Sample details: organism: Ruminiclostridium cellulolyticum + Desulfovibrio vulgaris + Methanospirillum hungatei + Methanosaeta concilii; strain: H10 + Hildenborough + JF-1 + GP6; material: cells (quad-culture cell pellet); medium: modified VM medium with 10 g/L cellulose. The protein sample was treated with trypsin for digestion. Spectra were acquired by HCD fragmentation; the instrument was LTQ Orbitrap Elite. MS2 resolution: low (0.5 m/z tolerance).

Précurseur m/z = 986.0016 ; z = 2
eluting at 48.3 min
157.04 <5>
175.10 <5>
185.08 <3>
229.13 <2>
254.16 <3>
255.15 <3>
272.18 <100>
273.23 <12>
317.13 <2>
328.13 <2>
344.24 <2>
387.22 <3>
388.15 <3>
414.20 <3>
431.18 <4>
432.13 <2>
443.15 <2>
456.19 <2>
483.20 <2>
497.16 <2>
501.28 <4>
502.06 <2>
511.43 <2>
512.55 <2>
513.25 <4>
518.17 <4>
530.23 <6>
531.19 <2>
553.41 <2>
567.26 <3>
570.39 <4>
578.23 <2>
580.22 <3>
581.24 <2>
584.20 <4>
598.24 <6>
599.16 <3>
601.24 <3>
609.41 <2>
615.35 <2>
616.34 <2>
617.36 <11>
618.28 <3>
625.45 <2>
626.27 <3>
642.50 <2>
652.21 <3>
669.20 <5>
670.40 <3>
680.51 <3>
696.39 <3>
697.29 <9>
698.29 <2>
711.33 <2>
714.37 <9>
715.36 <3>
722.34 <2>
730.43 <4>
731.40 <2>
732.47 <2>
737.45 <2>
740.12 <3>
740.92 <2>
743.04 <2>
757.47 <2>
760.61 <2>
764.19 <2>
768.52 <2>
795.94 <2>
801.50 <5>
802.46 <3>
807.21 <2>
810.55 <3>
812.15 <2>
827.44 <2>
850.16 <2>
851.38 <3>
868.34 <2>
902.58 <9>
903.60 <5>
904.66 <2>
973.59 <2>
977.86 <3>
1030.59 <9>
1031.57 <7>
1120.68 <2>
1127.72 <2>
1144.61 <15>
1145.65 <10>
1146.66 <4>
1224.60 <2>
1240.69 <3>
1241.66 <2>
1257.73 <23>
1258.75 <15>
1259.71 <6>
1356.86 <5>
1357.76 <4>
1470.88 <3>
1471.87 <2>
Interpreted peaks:
175.10,y1+ +R
617.36,y5+
730.43,y6+ +I
801.50,y7+ +A
902.58,y8+ +T
973.59,y9+ +A
1030.59,y10+ +G
1144.61,y11+ +N
1257.73,y12+ +L
1356.86,y13+ +V
1470.88,y14+ +N
185.08,b2+ +AI
615.35,b6+
714.37,b7+ +V
827.44,b8+ +L
1241.66,b13+
1240.69,y12-NH3+
483.20,b5-H2O+
598.24,b6-NH3+
696.39,b7-H2O+
697.29,b7-NH3+
810.55,b8-NH3+
1224.60,b13-NH3+
272.18,y2+ or b3+
618.28,y5+ isotope
698.29,b7-NH3+ isotope
715.36,b7+ isotope
731.40,y6+ isotope
802.46,y7+ isotope
903.60,y8+ isotope
1031.57,y10+ isotope
1145.65,y11+ isotope
1258.75,y12+ isotope
1357.76,y13+ isotope
1471.87,y14+ isotope
Match: AISDNNVLNGATAIVMDPR
Confidence: confident
Other contenders: n/a
Elemental formula: C82H139N25O29S | Cleavages seen: 12 of 18 | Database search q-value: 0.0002 | Protein match: Penicillin-binding protein transpeptidase (Ccel_0478, B8I6G8) | Position in protein: 242-260 | Protein's organism: Ruminiclostridium cellulolyticum | Measured neutral mass: 1969.989 Da | Order not fixed by the main ion series: A1-I2, S3-N5, V15-P18